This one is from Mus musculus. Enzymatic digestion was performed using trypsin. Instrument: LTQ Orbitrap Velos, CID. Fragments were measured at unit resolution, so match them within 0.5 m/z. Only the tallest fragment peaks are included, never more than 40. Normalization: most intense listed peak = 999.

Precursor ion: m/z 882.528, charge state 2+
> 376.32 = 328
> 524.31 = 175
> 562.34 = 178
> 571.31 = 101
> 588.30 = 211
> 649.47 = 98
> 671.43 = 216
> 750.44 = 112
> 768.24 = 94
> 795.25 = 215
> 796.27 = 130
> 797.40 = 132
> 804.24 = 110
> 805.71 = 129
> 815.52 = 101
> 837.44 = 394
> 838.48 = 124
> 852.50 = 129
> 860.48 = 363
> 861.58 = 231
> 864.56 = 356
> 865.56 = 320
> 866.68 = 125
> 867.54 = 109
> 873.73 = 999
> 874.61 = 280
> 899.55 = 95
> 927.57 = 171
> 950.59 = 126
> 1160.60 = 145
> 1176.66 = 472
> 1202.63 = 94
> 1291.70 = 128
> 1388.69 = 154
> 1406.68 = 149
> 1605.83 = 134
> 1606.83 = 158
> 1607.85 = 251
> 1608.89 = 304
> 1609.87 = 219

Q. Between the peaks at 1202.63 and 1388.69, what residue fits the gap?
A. Gap of 186.06 observed, consistent with residue mass 186.08 for tryptophan (W).

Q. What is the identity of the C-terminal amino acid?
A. Lysine (K)

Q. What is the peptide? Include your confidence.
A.
- (+229.16)-SRDLLISTSWK(+229.16) - 99%

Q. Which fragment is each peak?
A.
873.73  precursor-H2O++
1176.66  y_8
837.44  y_5
376.32  y_1
588.30  b_3
562.34  y_2
927.57  b_6
1388.69  b_10
797.40  b_5-NH3
1291.70  y_9
950.59  y_6
838.48  y_5 iso1
750.44  y_4
571.31  b_3-NH3
649.47  y_3
899.55  a_6
1202.63  b_9

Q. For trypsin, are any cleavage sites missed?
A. 1, after R2.

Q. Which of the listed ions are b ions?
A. b3, b6, b9 and b10.